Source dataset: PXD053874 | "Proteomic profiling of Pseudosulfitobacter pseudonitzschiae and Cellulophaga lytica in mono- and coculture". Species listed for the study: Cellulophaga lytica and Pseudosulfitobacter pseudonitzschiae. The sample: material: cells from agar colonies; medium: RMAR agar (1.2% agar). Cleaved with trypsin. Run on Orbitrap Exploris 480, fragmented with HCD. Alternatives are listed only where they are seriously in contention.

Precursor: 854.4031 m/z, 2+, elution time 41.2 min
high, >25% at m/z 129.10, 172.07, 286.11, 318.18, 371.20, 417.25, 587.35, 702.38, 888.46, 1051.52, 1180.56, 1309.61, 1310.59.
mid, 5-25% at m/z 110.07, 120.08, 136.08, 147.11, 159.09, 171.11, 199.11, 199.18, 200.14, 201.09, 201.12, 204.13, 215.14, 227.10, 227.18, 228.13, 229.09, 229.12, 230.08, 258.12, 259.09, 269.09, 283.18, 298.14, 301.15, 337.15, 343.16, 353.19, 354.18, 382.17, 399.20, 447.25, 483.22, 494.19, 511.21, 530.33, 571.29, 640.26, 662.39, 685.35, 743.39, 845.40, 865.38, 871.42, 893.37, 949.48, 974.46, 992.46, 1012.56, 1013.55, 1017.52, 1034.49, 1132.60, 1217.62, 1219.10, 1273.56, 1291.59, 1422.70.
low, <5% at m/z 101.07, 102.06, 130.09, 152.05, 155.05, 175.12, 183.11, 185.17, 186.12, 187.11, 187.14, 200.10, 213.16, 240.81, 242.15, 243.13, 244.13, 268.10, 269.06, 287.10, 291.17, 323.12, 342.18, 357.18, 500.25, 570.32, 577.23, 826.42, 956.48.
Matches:
- GNNIEEYWDGLVNGK | high
Molecular formula: C75H110N20O26
Calculated monoisotopic mass: 1706.7900 Da
Error: +1.0 ppm
Share of listed intensity explained: 69%
Bond coverage: 13 of 14
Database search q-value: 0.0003
Measured neutral mass: 1706.792 Da
Peptide ends: one end was not made by the enzyme
Assignments: imm E 102.06 | y(1)-H2O 129.10 | y(1)-NH3 130.09 | imm Y 136.08 | y(1) 147.11 | b(2)-NH3 155.05 | imm W 159.09 | internal GL 171.11 | b(2) 172.07 | internal LV-CO 185.17 | y(2)-H2O 186.12 | y(2)-NH3 187.11 | internal NI-CO 200.14 | y(2) 204.13 | internal LV 213.16 | internal IE-CO 215.14 | internal NI 228.13 | internal NN 229.09 | internal IE 243.13 | a(3) 258.12 | internal EE 259.09 | b(3)-H2O 268.10 | b(3)-NH3 269.09 | b(3) 286.11 | y(3)-NH3 301.15 | y(3) 318.18 | internal NNI 342.18 | internal NIE 357.18 | a(4) 371.20 | b(4) 399.20 | y(4) 417.25 | y(5) 530.33 | y(6)-NH3 570.32 | y(6) 587.35 | b(6)-NH3 640.26 | y(7)-NH3 685.35 | y(7) 702.38 | precursor-H2O²⁺ 845.40 | y(8) 888.46 | y(9)-NH3 1034.49 | y(9) 1051.52 | y(10) 1180.56 | y(11)-H2O 1291.59 | y(11) 1309.61 | y(12) 1422.70